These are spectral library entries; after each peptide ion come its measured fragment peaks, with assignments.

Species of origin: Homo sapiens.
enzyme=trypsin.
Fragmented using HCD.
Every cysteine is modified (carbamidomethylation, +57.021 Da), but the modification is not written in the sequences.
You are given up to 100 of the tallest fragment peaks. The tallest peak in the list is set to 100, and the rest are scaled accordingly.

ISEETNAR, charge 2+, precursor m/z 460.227
69.071=3.4
70.066=18.0
72.082=4.4
74.061=4.8 immonium T
84.045=9.1 immonium E-H2O
84.082=18.1
86.097=100.0 immonium L/I
87.056=3.0 immonium N
88.040=3.8
89.072=1.7
101.072=12.6
102.056=11.3 immonium E
104.054=1.8
110.072=6.4
112.051=3.8
112.088=6.0 immonium R-NH3
115.087=2.3
120.082=1.9
127.087=2.0
128.071=2.3
129.066=3.5
129.103=16.0
130.087=5.9
133.044=4.0
136.062=2.2
141.103=1.7
143.119=1.6
147.077=1.8
147.113=12.9
155.082=1.9
157.110=1.6 y1-H2O+
157.134=7.5
158.093=3.8 y1-NH3+
166.062=2.0
171.114=1.6
173.129=12.3 a2+
175.120=23.9 y1+
181.110=2.6
183.077=1.7
183.113=3.1 b2-H2O+
185.129=6.2
189.088=3.4
191.085=2.3
192.077=3.7
199.072=2.5
200.104=2.2
201.124=7.8 b2+
209.105=8.7
213.166=2.0
216.099=2.0
217.082=3.7
219.081=1.7
226.120=2.2
232.142=1.6
241.082=2.3
246.158=1.7 y2+
255.147=1.5
258.142=4.2
260.198=1.6
262.140=3.8
269.127=1.6
272.173=25.4
275.172=2.0
287.137=2.2 y5-NH3++
288.204=8.4
303.011=4.9
304.163=1.6
312.159=1.7 b3-H2O+
314.189=1.8
318.179=2.1
323.818=1.9
331.005=4.7
342.132=1.6
343.062=3.3
347.210=1.8
358.182=3.0
358.683=6.4
360.201=1.9 y3+
363.191=1.7
395.802=5.1
413.813=4.3
427.741=3.3
428.734=3.3
439.183=10.2
442.267=2.1
443.225=3.3
444.223=1.7 y4-NH3+
534.276=2.2
572.276=1.9 y5-H2O+
590.291=7.4 y5+
605.309=3.8
646.325=1.8
710.342=2.5
717.346=1.7
719.335=9.5 y6+
733.374=2.3
734.369=4.0
788.362=1.8 y7-H2O+
805.414=1.9
806.366=15.6 y7+
Chance of being right: 99%

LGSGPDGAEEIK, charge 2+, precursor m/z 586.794
84.045=8.1 immonium E-H2O
84.082=14.4 immonium K-NH3
86.097=100.0 immonium L/I
87.056=4.8
87.080=4.7
88.040=4.7 immonium D
101.072=5.5 internal-GA-CO
102.056=8.3 immonium E
110.072=9.8
112.088=3.4
117.066=3.3 internal-GS-CO
120.081=9.3
127.051=2.4 internal-GS-H2O
127.087=7.3 internal-GP-CO
129.067=6.2 internal-GA
129.103=19.9 y1-H2O+
130.087=13.2 y1-NH3+
131.082=3.3
136.076=4.8
143.118=10.1 a2+
145.061=8.5 internal-GS
147.113=29.3 y1+
155.081=5.8 internal-GP
157.062=5.2
159.077=2.9
171.113=36.3 b2+
174.088=6.4
175.120=14.6
184.073=6.8 internal-GSG-H2O
185.130=2.1
187.072=2.3
202.083=13.3 internal-GSG
212.141=2.9
213.088=8.0 internal-PD
213.124=3.0
224.104=3.9 internal-SGP-H2O
228.136=2.2
235.120=2.8
240.098=3.5 internal-GAE-H2O
240.135=5.6 b3-H2O+
242.114=3.5 internal-SGP
244.167=2.7
245.079=3.1
255.110=2.3
256.095=2.2
258.111=2.7 internal-GAE
258.146=10.6 b3+
260.198=20.9 y2+
267.150=3.0
269.162=3.3
270.110=8.0 internal-GPD
273.120=4.3
274.105=2.3
297.157=8.3 b4-H2O+
311.138=2.2
315.168=3.8 b4+
327.130=2.5 internal-GPDG
339.133=3.4
357.143=3.3 internal-SGPD
371.230=4.7 y3-H2O+
387.154=3.2 internal-GAEE
389.241=4.9 y3+
396.155=3.0
399.213=2.3
420.710=6.1 y8-H2O++
428.724=4.3
429.715=60.3 y8++
449.222=2.8 y9-H2O++
458.226=18.4 y9++
483.750=2.4
484.243=2.5
492.739=9.8 y10-H2O++
501.742=5.2 y10++
509.247=11.0
518.283=8.0 y4+
521.250=14.7 y11-H2O++
548.271=3.0
562.787=3.9
577.791=7.8 p-H2O++
589.323=5.2 y5+
599.236=6.8 internal-PDGAEE
613.345=3.0
614.799=2.3
622.332=5.3
646.343=30.4 y6+
650.313=2.7
656.261=2.6
693.816=3.6
712.324=2.9
725.278=2.3
759.399=3.1
761.370=19.8 y7+
856.447=20.6
858.422=32.2 y8+
895.386=3.7 b10-H2O+
913.404=2.1
915.444=20.1 y9+
1002.479=10.8 y10+
1041.496=2.6 y11-H2O+
1059.499=19.7 y11+
Chance of being right: 99%

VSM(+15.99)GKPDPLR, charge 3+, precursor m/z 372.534
84.045=5.8
84.082=11.7 immonium K-NH3
86.097=100.0 immonium L/I
87.056=2.1
91.058=1.5
101.072=5.4
102.055=3.5
107.050=1.7
110.072=2.1
112.088=6.6 immonium R-NH3
112.113=3.2
115.087=2.5
116.017=1.8
120.082=3.7
127.087=2.1
129.103=19.1
130.087=4.8
131.082=2.4
133.044=8.2
136.064=1.6
136.076=6.0
141.066=1.7
142.123=7.8
147.113=7.4
152.057=2.4
152.108=3.8
154.050=1.5
158.093=2.5 y1-NH3+
159.077=2.3
159.113=4.3 a2+
162.023=5.7
169.134=4.3
171.077=1.6
175.120=13.8 y1+
179.049=28.3
183.114=2.9
185.165=4.0
186.125=4.2
187.108=1.9 b2+
187.145=18.4
197.129=11.3
211.109=2.2
215.140=10.6
223.144=3.7
228.136=2.2
232.141=3.5
235.075=1.7
242.151=1.8
244.094=2.8
244.637=2.0
254.152=1.7
254.868=4.1
260.197=5.7
265.656=3.4
272.135=3.6
286.011=3.5
289.162=4.9
292.134=2.8
303.180=1.5
308.160=1.5
310.212=4.8
347.169=2.1
355.070=3.8
356.070=4.4
370.247=2.8
375.200=4.7
385.258=10.4 y3+
389.244=2.1
399.214=1.8
400.198=3.1
409.216=1.5
410.116=2.6
417.222=16.5
419.244=3.3
438.314=1.5
453.284=7.0
474.269=4.3
476.216=2.9
476.770=3.1 y9-CH4SO++
488.261=2.9
500.276=2.5
508.768=1.7 y9++
513.285=1.6
518.283=4.8
530.306=38.0
532.254=3.2
558.329=1.5
566.367=6.3
581.263=1.5
587.349=3.1
597.338=8.1 y5+
613.344=2.0
614.326=1.7
615.301=7.2
631.354=27.5
632.333=15.1
641.338=5.9
645.341=1.5
673.373=2.3
782.454=1.8 y7+
Chance of being right: 99%

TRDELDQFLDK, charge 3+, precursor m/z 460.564
101.072=12.6 immonium Q
102.056=12.9 immonium E
110.072=15.0
112.087=5.8 immonium R-NH3
120.081=100.0 immonium F
129.067=3.9
129.103=35.5 y1-H2O+
129.113=3.1 immonium R
130.051=4.0
130.087=24.0 y1-NH3+
133.062=8.9
136.076=16.5
141.103=9.4
143.119=5.5
147.113=49.3 y1+
157.061=3.6
157.134=3.2
169.098=7.4
171.092=3.3
173.129=3.3
175.120=16.9
183.113=4.3
185.129=3.2
185.166=5.5
195.078=3.6
197.129=8.5
201.124=17.1 internal-LD-CO
204.135=4.6
213.124=4.1
215.140=3.2
217.082=3.2 internal-DE-CO
217.135=7.4
221.129=5.2
226.119=7.2
229.119=9.1 internal-LD
233.166=6.8 internal-FL-CO
234.147=3.4
237.621=4.9
241.130=8.2 b2-NH3+
244.094=12.8 internal-DQ
244.131=7.3 y2-H2O+
245.078=3.9 internal-DE
246.587=4.8
251.153=5.9
251.617=4.9 b4++
258.157=6.8 b2+
260.198=7.5
261.160=5.2 internal-FL
262.140=49.5 y2+
267.149=10.0
269.095=3.7
272.138=5.9 internal-RD
282.107=6.0
285.157=15.0
294.159=14.5
296.198=4.3
301.910=2.9
310.618=3.2
316.676=4.7 y5-H2O++
328.127=4.6
347.231=3.0
365.675=7.7 b6++
368.712=3.5
373.183=20.0 b3+
375.225=33.6 y3+
391.162=4.5 internal-DQF
395.231=3.6
399.214=3.7
403.231=4.8
419.955=3.1
424.728=6.5
463.218=3.3
474.231=20.6 a4+
484.219=4.5 b4-H2O+
486.266=3.8
502.227=91.3 b4+
504.239=3.2
522.294=31.2 y4+
540.287=4.7
544.231=9.0
549.315=4.3
569.238=3.7
587.316=4.7 a5+
597.303=4.2 b5-H2O+
615.310=26.8 b5+
617.767=5.8
632.342=5.9 y5-H2O+
633.328=19.3 y5-NH3+
650.353=6.4 y5+
680.357=8.5
686.347=4.7
698.340=3.4
709.347=7.0
730.337=34.1 b6+
736.413=9.9
747.364=6.6 y6-H2O+
751.394=9.6
765.376=14.5 y6+
858.398=9.8 b7+
990.404=3.7
Chance of being right: 99%

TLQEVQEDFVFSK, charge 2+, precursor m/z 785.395
110.072=21.8
112.087=10.3
120.081=49.5 immonium F
129.103=34.6 y1-H2O+
130.087=14.3 y1-NH3+
131.130=12.2
136.076=12.5
143.118=8.2
147.113=20.4 y1+
157.097=8.1
175.120=58.8
186.124=7.6
187.145=100.0 a2+
197.129=7.9 b2-H2O+
201.124=6.0
203.103=20.8
211.145=6.4
212.102=6.9
213.087=9.8
215.140=34.6 b2+
228.135=11.9
229.118=7.3
230.114=10.3
231.097=35.8
234.146=26.7 y2+
240.099=10.2
241.081=10.6
242.150=10.4
245.123=7.2
249.124=6.2
258.109=40.9
262.152=31.5
312.156=8.1
325.188=10.8 b3-H2O+
339.167=9.2 internal-QEV-H2O
340.152=6.4
343.199=17.9 b3+
349.185=6.5
355.128=6.5 internal-QED-H2O
357.178=16.6 internal-QEV
371.193=7.3 internal-LQE
373.136=5.6 internal-QED
375.237=20.7
378.170=13.1
381.214=44.0 y3+
427.114=13.8
434.712=7.5
461.201=8.3
472.249=30.8 b4+
473.259=8.5
478.230=6.2
480.286=13.2 y4+
482.134=8.6
484.135=12.8
489.279=14.6
491.219=7.9 internal-EDFV
503.179=5.8
514.148=6.3
547.742=8.2
576.258=7.3
577.297=12.8
591.271=6.7
600.261=9.4
602.250=6.8
619.275=9.9
627.355=17.9 y5+
660.813=6.2
669.322=35.1 y11-H2O++
674.322=5.6
676.368=11.2
682.394=6.0
699.416=84.5
740.343=5.9
742.381=16.6 y6+
747.405=16.9
752.340=11.6
758.213=6.7
761.353=13.6
767.342=8.3
775.861=6.8
776.354=23.6
812.504=45.3
871.437=24.1 y7+
872.420=5.5
876.445=15.4
927.528=20.0
957.440=6.1
977.493=40.7
981.467=9.1 y8-H2O+
982.460=23.0 y8-NH3+
999.482=32.0 y8+
1056.575=13.3
1090.572=13.9
1098.549=28.3 y9+
1143.611=7.9
1191.626=12.5
1209.574=5.9 y10-H2O+
1227.598=31.1 y10+
1338.653=17.9
1355.651=9.7 y11+
Chance of being right: 99%

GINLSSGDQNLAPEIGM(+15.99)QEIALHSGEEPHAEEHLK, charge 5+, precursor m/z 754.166
285.156=38.8 b3+
298.141=6.7 internal-APE
340.188=13.7 internal-PEI
353.220=13.0
370.247=10.9 a4+
371.157=9.3
398.241=11.4 b4+
442.191=7.9
480.749=24.8 y8++
536.270=6.7 y9-H2O++
589.215=8.0
634.565=6.4
645.817=6.7
650.065=24.1
650.316=45.9
650.565=31.5
668.807=7.7
670.301=6.9
681.819=14.5 y12++
683.346=6.5
686.301=6.5
702.303=17.2
704.327=6.8
726.382=13.2 y6+
732.363=8.3
745.367=13.0
750.349=23.9 y13++
770.053=6.8
773.349=7.8
780.350=12.1
791.050=16.9 y21+++
798.367=6.4
801.337=8.0
806.891=6.8 y14++
807.404=8.5
816.344=10.8
819.384=15.7
828.411=6.6
833.394=8.4
834.383=7.8
842.411=16.9 y15++
845.095=11.0
845.419=23.7 y7-H2O+
850.380=6.2
854.408=8.5 b9-H2O+
857.404=15.5
860.419=10.5
866.421=100.0 y23+++
867.729=13.2
872.420=10.4 b9+
880.401=8.5
881.413=8.5
884.422=7.2
889.401=62.5
890.097=15.6 y24+++
890.419=45.7
890.741=13.7
892.445=6.5
898.954=11.3 y16++
914.435=7.6
924.927=15.5
929.440=9.3
930.426=6.6
936.447=7.3
947.407=14.4
949.432=6.3
951.429=9.3
952.428=11.0
960.495=31.6 y8+
963.478=10.6 y17++
968.440=27.2 b10-H2O+
985.478=11.5
986.457=42.8 b10+
993.474=6.8
1018.997=6.9 y18-NH3++
1019.485=7.3
1024.473=6.9
1024.981=14.9
1027.502=9.4 y18++
1057.486=6.2
1060.482=7.3
1061.504=8.1
1089.542=8.0 y9+
1097.530=14.6 y20-CH4SO++
1098.543=20.4
1101.532=9.2
1129.540=23.2 y20++
1153.559=9.8 b12-NH3+
1154.570=12.6 b12-NH3+ isotope
1170.571=9.9 b12+
1186.078=16.7 y21++
1251.096=6.2
1265.583=6.3
1272.610=9.0
1275.595=12.5 y11+
1299.613=7.7
1336.609=30.5
1362.630=22.0 y12+
1407.650=8.2
1499.701=7.5 y13+
Chance of being right: 99%